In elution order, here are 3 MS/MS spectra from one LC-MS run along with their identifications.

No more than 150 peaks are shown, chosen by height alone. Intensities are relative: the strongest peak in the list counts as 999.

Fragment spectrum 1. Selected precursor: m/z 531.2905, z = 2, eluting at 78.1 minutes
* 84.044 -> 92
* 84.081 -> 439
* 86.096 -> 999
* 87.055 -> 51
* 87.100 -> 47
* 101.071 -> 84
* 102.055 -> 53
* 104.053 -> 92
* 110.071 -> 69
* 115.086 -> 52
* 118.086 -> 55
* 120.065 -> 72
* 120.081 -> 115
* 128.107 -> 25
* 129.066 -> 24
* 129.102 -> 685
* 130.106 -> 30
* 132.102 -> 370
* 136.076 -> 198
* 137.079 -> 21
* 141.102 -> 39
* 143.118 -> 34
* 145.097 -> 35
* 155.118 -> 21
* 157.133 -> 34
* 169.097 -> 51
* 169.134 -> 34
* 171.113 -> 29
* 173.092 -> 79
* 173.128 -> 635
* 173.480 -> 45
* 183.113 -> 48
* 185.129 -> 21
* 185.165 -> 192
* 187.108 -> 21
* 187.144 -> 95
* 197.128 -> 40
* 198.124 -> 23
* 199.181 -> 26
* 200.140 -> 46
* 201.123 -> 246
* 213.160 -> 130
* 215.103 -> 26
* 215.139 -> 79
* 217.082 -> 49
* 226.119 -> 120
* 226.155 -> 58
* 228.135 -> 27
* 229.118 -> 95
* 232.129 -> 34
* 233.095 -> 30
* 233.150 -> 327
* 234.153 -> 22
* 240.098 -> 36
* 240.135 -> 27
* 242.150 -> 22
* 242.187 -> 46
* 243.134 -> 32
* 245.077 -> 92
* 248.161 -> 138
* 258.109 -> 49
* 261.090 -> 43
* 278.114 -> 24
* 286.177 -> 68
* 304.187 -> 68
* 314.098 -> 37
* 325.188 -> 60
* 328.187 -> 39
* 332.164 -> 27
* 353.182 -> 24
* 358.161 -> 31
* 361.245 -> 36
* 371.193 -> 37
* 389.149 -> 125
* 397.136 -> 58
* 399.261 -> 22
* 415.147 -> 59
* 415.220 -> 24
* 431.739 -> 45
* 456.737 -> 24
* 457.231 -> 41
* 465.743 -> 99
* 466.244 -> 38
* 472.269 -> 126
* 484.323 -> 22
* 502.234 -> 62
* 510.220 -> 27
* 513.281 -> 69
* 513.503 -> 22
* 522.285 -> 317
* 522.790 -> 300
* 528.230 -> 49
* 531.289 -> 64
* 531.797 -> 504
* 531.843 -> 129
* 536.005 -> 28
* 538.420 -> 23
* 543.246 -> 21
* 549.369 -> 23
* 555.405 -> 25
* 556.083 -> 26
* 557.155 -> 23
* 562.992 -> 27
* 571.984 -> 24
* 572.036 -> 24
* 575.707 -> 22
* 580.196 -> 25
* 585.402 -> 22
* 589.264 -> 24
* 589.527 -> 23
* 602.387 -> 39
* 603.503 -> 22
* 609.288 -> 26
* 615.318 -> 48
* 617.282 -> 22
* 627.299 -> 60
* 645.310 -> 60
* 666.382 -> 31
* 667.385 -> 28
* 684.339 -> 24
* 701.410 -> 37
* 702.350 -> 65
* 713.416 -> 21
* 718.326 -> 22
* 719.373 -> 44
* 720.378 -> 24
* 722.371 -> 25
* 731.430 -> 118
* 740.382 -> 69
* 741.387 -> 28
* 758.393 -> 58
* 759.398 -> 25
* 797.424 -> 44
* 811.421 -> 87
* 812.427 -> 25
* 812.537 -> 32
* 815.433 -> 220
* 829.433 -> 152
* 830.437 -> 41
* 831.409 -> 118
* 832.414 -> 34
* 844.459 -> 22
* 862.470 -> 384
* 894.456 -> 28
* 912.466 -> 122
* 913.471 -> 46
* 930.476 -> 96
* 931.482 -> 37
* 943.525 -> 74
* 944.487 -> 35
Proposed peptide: VLDESTIATI, probability 99%
Mods: none | Theoretical neutral mass: 1060.5652 Da | Organism: Homo sapiens | Residues whose order the peaks leave open: V1-L2, S5-T6
Annotated peaks: [(84.044, "immonium E-H2O"), (86.096, "immonium L/I"), (87.100, "immonium L/I M+1"), (102.055, "immonium E"), (132.102, "y1"), (185.165, "a2"), (213.160, "b2"), (215.139, "y2-H2O"), (233.150, "y2"), (234.153, "y2 M+1"), (286.177, "y3-H2O"), (304.187, "y3"), (328.187, "b3"), (358.161, "internal LDE"), (399.261, "y4-H2O"), (457.231, "b4"), (522.285, "parent-H2O²⁺"), (522.790, "parent-H2O²⁺ M+1"), (531.289, "parent²⁺"), (627.299, "b6-H2O"), (645.310, "b6"), (740.382, "b7-H2O"), (741.387, "b7-H2O M+1"), (758.393, "b7"), (759.398, "b7 M+1"), (811.421, "b8-H2O"), (812.427, "b8-H2O M+1"), (829.433, "b8"), (830.437, "b8 M+1"), (831.409, "y8-H2O"), (832.414, "y8-H2O M+1"), (912.466, "b9-H2O"), (913.471, "b9-H2O M+1"), (930.476, "b9"), (931.482, "b9 M+1"), (944.487, "y9-H2O")]

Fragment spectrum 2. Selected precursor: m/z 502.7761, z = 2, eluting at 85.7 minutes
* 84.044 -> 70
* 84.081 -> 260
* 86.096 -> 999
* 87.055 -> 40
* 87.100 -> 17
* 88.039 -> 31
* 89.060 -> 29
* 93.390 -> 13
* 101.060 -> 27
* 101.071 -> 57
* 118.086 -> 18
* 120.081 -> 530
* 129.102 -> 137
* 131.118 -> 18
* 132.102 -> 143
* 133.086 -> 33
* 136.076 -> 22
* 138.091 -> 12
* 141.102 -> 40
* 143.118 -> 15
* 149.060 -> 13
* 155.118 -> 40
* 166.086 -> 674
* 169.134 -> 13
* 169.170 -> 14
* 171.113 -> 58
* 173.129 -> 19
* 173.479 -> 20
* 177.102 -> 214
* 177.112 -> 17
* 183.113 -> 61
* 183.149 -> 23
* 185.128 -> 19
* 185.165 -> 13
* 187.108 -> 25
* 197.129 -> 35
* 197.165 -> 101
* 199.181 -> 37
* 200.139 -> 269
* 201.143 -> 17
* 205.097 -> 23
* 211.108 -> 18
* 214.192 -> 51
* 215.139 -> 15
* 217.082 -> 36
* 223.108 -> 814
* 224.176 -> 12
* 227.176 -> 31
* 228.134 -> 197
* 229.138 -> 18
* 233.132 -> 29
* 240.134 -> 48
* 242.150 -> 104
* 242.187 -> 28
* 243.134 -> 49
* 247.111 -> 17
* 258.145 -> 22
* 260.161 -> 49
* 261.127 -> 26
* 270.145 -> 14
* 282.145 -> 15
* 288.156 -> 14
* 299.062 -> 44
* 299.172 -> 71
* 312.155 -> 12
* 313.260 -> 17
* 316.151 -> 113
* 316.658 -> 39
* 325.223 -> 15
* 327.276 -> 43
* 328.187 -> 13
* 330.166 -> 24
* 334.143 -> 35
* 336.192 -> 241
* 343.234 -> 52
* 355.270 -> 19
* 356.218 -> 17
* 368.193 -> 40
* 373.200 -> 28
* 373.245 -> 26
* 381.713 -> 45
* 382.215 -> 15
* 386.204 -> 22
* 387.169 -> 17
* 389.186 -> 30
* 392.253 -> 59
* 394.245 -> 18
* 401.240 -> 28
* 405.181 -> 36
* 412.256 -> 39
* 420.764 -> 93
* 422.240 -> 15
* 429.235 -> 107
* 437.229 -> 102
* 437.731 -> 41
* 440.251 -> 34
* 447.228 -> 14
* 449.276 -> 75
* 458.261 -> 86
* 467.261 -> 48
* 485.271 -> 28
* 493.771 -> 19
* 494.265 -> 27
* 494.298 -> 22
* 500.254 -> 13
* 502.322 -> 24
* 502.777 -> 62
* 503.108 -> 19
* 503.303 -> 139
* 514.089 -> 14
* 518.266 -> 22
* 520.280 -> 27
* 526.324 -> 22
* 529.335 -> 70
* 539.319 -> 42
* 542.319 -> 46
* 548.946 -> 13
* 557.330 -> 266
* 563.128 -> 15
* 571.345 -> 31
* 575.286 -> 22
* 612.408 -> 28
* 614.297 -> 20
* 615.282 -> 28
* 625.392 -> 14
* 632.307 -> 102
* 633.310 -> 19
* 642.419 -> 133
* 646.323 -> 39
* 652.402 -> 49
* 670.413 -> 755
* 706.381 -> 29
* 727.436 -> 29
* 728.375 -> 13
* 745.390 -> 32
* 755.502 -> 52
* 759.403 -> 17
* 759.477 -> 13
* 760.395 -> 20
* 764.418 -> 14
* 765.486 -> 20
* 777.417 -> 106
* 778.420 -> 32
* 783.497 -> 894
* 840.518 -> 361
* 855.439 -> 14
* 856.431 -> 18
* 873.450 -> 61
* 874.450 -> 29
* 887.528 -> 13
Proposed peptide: NLASVM[Oxidation]LQL, probability 99%
Mods: oxidation on M6 | Theoretical neutral mass: 1003.5372 Da | Organism: Homo sapiens | Residues whose order the peaks leave open: N1-L2
Annotated peaks: [(84.044, "immonium Q-NH3"), (86.096, "immonium L/I"), (87.055, "a1"), (87.100, "immonium L/I M+1"), (101.071, "immonium Q"), (132.102, "y1"), (200.139, "a2"), (201.143, "a2 M+1"), (211.108, "b2-NH3"), (228.134, "b2"), (229.138, "b2 M+1"), (240.134, "internal ASV-H2O"), (242.150, "y2-H2O"), (243.134, "y2-NH3"), (258.145, "internal ASV"), (260.161, "y2"), (282.145, "b3-NH3"), (299.172, "b3"), (334.143, "internal SVM[Oxidation]"), (356.218, "y3-NH3"), (368.193, "b4-H2O"), (373.245, "y3"), (386.204, "b4"), (389.186, "internal M[Oxidation]LQ"), (405.181, "internal ASVM[Oxidation]"), (447.228, "internal SVM[Oxidation]L"), (467.261, "b5-H2O"), (485.271, "b5"), (493.771, "parent-H2O²⁺"), (494.265, "parent-NH3²⁺"), (502.777, "parent²⁺"), (520.280, "y4"), (614.297, "b6-H2O"), (615.282, "b6-NH3"), (632.307, "b6"), (633.310, "b6 M+1"), (706.381, "y6"), (745.390, "b7"), (759.403, "y7-H2O"), (760.395, "y7-NH3"), (777.417, "y7"), (778.420, "y7 M+1"), (855.439, "b8-H2O"), (856.431, "b8-NH3"), (873.450, "b8"), (874.450, "b8 M+1")]
Probable co-eluting peptide: KITDVIIGF (2+), giving y1 166.086, y2 223.108, b2 242.187, y3 336.192, b3 343.234, y4 449.276, b4 458.261, b5 557.330, b6 670.413, y7 764.418, b7 783.497, b8 840.518

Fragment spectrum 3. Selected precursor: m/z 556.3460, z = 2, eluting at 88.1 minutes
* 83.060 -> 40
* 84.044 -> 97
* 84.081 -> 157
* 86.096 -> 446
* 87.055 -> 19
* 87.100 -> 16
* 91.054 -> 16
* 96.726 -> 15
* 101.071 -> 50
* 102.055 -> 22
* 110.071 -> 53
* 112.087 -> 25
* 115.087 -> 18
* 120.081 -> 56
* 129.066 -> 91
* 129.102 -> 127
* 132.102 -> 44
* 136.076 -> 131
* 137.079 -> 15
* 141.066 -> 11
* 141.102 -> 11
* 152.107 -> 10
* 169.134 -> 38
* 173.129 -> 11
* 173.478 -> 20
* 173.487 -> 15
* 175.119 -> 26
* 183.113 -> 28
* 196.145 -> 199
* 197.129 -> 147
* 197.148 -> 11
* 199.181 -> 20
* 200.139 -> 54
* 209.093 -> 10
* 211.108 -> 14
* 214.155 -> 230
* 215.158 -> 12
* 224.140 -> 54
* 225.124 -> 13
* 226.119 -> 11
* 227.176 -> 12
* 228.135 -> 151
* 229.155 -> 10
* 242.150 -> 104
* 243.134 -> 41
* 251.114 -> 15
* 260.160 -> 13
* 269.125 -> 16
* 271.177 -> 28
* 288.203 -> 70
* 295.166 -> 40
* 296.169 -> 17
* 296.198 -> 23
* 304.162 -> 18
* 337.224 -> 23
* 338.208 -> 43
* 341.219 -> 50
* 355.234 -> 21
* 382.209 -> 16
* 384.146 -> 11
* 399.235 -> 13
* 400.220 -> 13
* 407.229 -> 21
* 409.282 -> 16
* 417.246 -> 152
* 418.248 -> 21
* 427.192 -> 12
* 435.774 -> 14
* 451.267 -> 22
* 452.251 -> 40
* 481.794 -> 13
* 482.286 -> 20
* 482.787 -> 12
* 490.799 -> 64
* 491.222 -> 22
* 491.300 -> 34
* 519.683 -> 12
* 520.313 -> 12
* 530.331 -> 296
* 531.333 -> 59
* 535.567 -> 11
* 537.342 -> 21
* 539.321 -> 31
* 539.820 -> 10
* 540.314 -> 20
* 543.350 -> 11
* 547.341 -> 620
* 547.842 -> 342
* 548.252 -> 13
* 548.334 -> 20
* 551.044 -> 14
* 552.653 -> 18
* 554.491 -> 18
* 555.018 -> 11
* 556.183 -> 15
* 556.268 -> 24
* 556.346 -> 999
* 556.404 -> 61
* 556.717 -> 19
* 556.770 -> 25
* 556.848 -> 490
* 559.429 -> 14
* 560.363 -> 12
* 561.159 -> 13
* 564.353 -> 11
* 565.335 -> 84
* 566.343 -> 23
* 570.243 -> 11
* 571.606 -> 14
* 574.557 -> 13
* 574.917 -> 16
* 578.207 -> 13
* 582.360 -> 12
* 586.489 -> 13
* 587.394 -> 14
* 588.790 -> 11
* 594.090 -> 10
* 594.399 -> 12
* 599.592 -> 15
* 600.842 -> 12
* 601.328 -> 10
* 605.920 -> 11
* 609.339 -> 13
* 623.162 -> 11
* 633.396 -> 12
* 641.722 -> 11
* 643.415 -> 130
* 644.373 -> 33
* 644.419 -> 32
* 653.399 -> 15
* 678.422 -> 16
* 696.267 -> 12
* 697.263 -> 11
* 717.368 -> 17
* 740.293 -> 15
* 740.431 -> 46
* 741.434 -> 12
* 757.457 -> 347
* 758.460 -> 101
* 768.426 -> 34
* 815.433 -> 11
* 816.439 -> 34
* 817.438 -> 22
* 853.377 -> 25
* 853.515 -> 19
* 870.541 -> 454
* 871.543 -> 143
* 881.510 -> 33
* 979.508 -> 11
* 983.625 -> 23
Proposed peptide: QILNIIERL, probability 99%
Mods: none | Theoretical neutral mass: 1110.6761 Da | Organism: Homo sapiens | Residues whose order the peaks leave open: none
Annotated peaks: [(84.044, "immonium E-H2O"), (86.096, "immonium L/I"), (87.055, "immonium N"), (87.100, "immonium L/I M+1"), (101.071, "a1"), (102.055, "immonium E"), (112.087, "immonium R-NH3"), (132.102, "y1"), (199.181, "internal IL-CO"), (200.139, "internal LN-CO"), (214.155, "a2"), (215.158, "a2 M+1"), (224.140, "b2-H2O"), (225.124, "b2-NH3"), (227.176, "internal IL"), (228.135, "internal LN"), (242.150, "b2"), (243.134, "internal IE"), (271.177, "y2-NH3"), (288.203, "y2"), (337.224, "b3-H2O"), (338.208, "b3-NH3"), (341.219, "internal ILN"), (355.234, "b3"), (399.235, "y3-H2O"), (400.220, "y3-NH3"), (417.246, "y3"), (418.248, "y3 M+1"), (435.774, "y7²⁺"), (451.267, "b4-H2O"), (452.251, "b4-NH3"), (481.794, "b8-H2O²⁺"), (482.286, "b8-NH3²⁺"), (482.787, "b8-NH3²⁺ M+1"), (490.799, "b8²⁺"), (491.300, "b8²⁺ M+1"), (530.331, "y4"), (531.333, "y4 M+1"), (547.341, "parent-H2O²⁺"), (547.842, "parent-H2O²⁺ M+1"), (556.346, "parent²⁺"), (564.353, "b5-H2O"), (565.335, "b5-NH3"), (566.343, "b5-NH3 M+1"), (582.360, "b5"), (643.415, "y5"), (644.419, "y5 M+1"), (678.422, "b6-NH3"), (740.431, "y6-NH3"), (741.434, "y6-NH3 M+1"), (757.457, "y6"), (758.460, "y6 M+1"), (853.515, "y7-NH3"), (870.541, "y7"), (871.543, "y7 M+1"), (983.625, "y8")]

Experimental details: The material is from Homo sapiens. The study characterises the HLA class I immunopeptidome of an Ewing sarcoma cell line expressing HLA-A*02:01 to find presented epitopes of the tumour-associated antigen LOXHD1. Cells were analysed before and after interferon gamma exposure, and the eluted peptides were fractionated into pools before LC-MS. Conditions of this sample: run type: fraction series; strain: SK-N-MC expressing HLA-A*02:01; material: cells; health: Ewing sarcoma; treatment: interferon gamma; dose: 100 IU/mL; time: 24 h; extract: HLA class I peptides (bb7.2 immunoprecipitation); fraction: 10. Take into account that no protease digestion was applied to these peptides. Fragment spectra were generated by HCD and measured on Orbitrap Fusion.